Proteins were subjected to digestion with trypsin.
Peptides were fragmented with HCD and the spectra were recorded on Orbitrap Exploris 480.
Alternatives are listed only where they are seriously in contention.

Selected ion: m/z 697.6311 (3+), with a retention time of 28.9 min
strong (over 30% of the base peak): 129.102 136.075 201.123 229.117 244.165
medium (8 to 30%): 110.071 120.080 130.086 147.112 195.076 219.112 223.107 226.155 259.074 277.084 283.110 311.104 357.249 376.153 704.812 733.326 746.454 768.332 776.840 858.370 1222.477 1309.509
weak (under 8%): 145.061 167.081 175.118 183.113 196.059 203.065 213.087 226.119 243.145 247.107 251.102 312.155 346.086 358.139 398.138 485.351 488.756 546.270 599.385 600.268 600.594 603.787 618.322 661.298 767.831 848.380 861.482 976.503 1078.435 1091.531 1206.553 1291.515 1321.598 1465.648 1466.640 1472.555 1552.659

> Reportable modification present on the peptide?
Reportable modification: yes; oxidation on M3.

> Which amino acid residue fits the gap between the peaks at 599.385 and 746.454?
Observed 147.069, residue mass 147.068, matched to phenylalanine (F).

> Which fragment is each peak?
147.11 (y1 +K), 244.17 (y2 +P), 357.25 (y3 +L), 599.39 (y5 +NK), 746.45 (y6 +F), 861.48 (y7 +D), 976.50 (y8 +D), 488.76 (y8^2), 1091.53 (y9 +D), 546.27 (y9^2), 1206.55 (y10 +D), 603.79 (y10^2), 1321.60 (y11 +D), 661.30 (y11^2), 704.81 (y12^2 +S), 1465.65 (y13 +G), 733.33 (y13^2), 1552.66 (y14 +S), 776.84 (y14^2), 858.37 (y15^2 +Y), 229.12 (b2 +VE), 376.15 (b3 +M[Oxidation]), 129.10 (y1-H2O), 130.09 (y1-NH3), 226.16 (y2-H2O), 767.83 (y14-H2O^2), 768.33 (y14-NH3^2), 312.16 (b3-CH4SO), 358.14 (b3-H2O), 201.12 (a2), 145.06 (int(SG)), 203.07 (int(SD)), 223.11 (int(YS-CO)), 243.15 (int(NK)), 251.10 (int(YS)), 259.07 (int(EM[Oxidation]-H2O)), 277.08 (int(EM[Oxidation])), 283.11 (int(M[Oxidation]Y-CO)), 311.10 (int(M[Oxidation]Y)), 346.09 (int(DDD)), 398.14 (int(M[Oxidation]YS)), 120.08 (Imm-F), 136.08 (Imm-Y), 1466.64 (y13 isotope)

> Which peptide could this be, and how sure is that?
VEM[Oxidation]YSGSDDDDDFNKLPK (prob. 99%)